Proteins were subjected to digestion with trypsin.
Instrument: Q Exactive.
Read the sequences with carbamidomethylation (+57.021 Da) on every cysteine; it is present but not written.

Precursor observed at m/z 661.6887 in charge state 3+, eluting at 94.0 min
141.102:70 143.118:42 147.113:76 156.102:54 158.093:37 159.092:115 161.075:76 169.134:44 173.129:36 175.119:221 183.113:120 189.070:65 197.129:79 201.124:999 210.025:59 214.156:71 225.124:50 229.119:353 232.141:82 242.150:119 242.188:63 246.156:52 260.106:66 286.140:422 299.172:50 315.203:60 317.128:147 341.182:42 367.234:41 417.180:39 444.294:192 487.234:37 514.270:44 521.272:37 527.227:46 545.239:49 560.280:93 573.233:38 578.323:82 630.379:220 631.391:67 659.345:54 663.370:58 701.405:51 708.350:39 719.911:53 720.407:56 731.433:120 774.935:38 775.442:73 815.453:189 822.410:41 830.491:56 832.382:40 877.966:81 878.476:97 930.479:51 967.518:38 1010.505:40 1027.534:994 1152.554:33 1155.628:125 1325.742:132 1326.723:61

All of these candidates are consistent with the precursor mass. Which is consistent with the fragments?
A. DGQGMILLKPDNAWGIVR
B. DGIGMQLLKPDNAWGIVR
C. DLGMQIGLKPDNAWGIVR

DLGMQIGLKPDNAWGIVR, choice C. Ion types: b and y; matched: 10 for A, 11 for B and 18 for C.

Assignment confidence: firm
Peak assignments: 158.093 = y1-NH3, 159.092 = imm(W), 161.075 = internal GM-CO, 175.119 = y1, 189.070 = internal GM, 201.124 = a2, 214.156 = internal QI-CO, 229.119 = b2, 242.150 = internal QI, 242.188 = internal LK, 260.106 = internal MQ, 286.140 = b3, 299.172 = internal QIG, 317.128 = internal GMQ, 341.182 = internal KPD, 417.180 = b4, 444.294 = y4, 514.270 = y9++, 527.227 = b5-H2O, 545.239 = b5, 578.323 = y10++, 630.379 = y5, 663.370 = y12++, 701.405 = y6, 719.911 = y13++, 720.407 = y13++ isotope, 774.935 = y14-H2O++, 815.453 = y7, 877.966 = y16++, 878.476 = y16++ isotope, 930.479 = y8, 1010.505 = y9-NH3, 1027.534 = y9, 1155.628 = y10, 1325.742 = y12